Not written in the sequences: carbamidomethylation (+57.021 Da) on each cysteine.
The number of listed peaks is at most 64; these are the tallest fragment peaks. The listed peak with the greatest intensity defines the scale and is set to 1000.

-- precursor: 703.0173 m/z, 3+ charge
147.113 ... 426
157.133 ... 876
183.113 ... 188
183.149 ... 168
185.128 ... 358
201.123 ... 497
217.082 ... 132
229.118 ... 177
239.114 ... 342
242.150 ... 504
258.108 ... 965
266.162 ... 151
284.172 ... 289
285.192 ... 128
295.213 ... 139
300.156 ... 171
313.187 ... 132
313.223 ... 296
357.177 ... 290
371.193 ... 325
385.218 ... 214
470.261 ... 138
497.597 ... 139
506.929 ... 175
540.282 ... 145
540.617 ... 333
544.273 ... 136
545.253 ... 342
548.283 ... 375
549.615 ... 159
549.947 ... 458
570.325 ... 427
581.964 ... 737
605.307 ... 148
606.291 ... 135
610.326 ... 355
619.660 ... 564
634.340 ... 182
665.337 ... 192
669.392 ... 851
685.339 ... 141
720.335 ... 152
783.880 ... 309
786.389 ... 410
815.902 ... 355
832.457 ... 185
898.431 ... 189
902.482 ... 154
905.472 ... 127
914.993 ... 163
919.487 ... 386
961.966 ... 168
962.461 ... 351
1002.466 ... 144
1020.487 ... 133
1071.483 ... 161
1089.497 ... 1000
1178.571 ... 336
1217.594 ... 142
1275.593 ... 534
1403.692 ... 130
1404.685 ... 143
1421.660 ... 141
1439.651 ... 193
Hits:
- KALGAEVYSVSTDTHYTHK (prob. 0.99)
Precursor error: -3.8 ppm; Matched intensity: 49%; Cleavages seen: 13 of 18; Protein: Alkyl hydroperoxide reductase C (Cthe_1965, A3DGV4); Location: 62-80; Taxon: Acetivibrio thermocellus; Observed mass: 2106.030 Da; Order not shown by the fragments: K1-L3, G4-E6, T12-D13
Explained peaks:
y1 +K: 147.113
y2 +H: 284.172
y3 +T: 385.218
y4 +Y: 548.283
y5 +H: 685.339
y6 +T: 786.389
y8 +TD: 1002.466
y9 +S: 1089.497
y9^2: 545.253
y11 +SV: 1275.593
b3 +KAL: 313.223
b6 +GAE: 570.325
b7 +V: 669.392
b8 +Y: 832.457
b9 +S: 919.487
y2-H2O: 266.162
y9-H2O: 1071.483
b2-NH3: 183.113
b3-H2O: 295.213
b14-H2O: 1404.685
int. ALG: 242.150
int. GAE: 258.108
int. AEV: 300.156
int. ALGA: 313.187
int. GAEV: 357.177
int. LGAE: 371.193

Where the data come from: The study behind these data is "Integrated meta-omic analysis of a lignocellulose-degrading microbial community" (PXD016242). The sample: organism: SEM1b microbial consortium (Ruminiclostridium thermocellum, Coprothermobacter proteolyticus, Methanothermobacter thermautotrophicus and others); material: cells from culture; medium: spruce cellulose medium; time: 13 h. Proteins were subjected to digestion with trypsin. Spectra were acquired by HCD fragmentation; the instrument was Q Exactive.